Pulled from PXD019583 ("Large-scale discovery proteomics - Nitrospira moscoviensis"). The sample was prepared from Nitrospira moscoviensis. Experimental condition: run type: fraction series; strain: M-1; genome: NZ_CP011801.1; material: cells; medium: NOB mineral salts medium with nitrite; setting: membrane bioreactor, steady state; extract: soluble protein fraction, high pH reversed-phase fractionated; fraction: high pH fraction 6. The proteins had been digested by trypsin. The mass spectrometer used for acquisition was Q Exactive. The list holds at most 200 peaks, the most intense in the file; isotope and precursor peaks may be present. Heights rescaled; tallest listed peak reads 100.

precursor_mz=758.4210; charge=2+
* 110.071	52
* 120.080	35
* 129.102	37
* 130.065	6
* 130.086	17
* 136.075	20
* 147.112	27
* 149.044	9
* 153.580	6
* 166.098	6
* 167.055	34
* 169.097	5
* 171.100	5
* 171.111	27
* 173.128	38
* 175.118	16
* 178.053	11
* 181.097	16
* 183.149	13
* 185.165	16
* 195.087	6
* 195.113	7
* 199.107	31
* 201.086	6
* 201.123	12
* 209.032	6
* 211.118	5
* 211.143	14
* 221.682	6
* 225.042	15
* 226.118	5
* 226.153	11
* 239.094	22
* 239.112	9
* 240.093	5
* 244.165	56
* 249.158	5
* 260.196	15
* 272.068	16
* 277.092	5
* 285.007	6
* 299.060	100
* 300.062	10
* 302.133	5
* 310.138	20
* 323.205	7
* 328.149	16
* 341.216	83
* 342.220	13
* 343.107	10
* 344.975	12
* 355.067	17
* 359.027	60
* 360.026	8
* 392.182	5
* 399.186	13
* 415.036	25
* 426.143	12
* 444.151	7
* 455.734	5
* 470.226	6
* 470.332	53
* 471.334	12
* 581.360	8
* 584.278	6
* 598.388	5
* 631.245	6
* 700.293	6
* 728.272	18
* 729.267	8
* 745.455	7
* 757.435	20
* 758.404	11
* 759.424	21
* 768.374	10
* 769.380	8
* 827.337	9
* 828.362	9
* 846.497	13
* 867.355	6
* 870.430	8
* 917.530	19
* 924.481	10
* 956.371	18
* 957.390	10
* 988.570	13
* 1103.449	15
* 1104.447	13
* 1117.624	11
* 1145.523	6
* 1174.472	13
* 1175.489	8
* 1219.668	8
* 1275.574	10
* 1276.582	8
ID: SLPTEAATFQPILK, probability 0.99
PTMs: none
Theoretical neutral mass: 1514.8344 Da
Precursor mass error: -4.6 ppm
Share of listed intensity explained: 25%
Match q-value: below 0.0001
Observed mass: 1514.827 Da
Annotation: [(120.080, "F immonium"), (129.102, "y1-H2O"), (130.086, "y1-NH3"), (147.112, "y1"), (173.128, "a2"), (201.123, "b2"), (260.196, "y2"), (302.133, "internal-TEA"), (310.138, "internal-PTE-H2O"), (328.149, "internal-PTE"), (399.186, "internal-PTEA"), (470.332, "y4"), (471.334, "y4 13C"), (581.360, "y5-NH3"), (598.388, "y5"), (745.455, "y6"), (846.497, "y7"), (917.530, "y8"), (988.570, "y9"), (1117.624, "y10")]